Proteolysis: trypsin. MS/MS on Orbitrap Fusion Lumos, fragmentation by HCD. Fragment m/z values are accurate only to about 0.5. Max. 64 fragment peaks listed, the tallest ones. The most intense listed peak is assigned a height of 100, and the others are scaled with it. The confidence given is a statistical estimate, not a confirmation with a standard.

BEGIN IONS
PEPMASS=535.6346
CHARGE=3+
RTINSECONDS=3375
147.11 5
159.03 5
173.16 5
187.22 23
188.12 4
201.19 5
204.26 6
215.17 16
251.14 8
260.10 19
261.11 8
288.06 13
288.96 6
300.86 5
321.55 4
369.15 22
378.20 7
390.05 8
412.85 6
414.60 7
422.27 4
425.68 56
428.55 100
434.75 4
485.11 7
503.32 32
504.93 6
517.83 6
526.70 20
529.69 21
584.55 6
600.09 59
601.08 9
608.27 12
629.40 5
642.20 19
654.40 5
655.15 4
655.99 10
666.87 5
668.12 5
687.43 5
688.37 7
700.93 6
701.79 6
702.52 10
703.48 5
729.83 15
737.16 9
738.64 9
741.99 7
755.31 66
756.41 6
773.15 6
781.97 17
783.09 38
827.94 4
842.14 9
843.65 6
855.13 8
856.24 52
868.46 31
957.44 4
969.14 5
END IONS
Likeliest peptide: RPVSLSDIHPLWGK 0.50 / RPVSISDIHPLWGK 0.50
The I/L forms fit the peaks equally well.
Neutral mass: 1603.882 Da
Annotated peaks for the leading candidate: 147.11: y1 | 159.03: W immonium | 369.15: y6^2+ or b7-H2O^2+ | 378.20: b7^2+ | 390.05: y3 | 422.27: b4-H2O | 425.68: y7^2+ | 434.75: b8^2+ | 503.32: y4 or b9^2+ | 526.70: y9^2+ | 529.69: parent-H2O^3+ | 600.09: y5 | 601.08: y5 isotope | 608.27: b11^2+ | 729.83: b13^2+ | 737.16: y6 | 755.31: b7 | 756.41: b7 isotope | 868.46: b8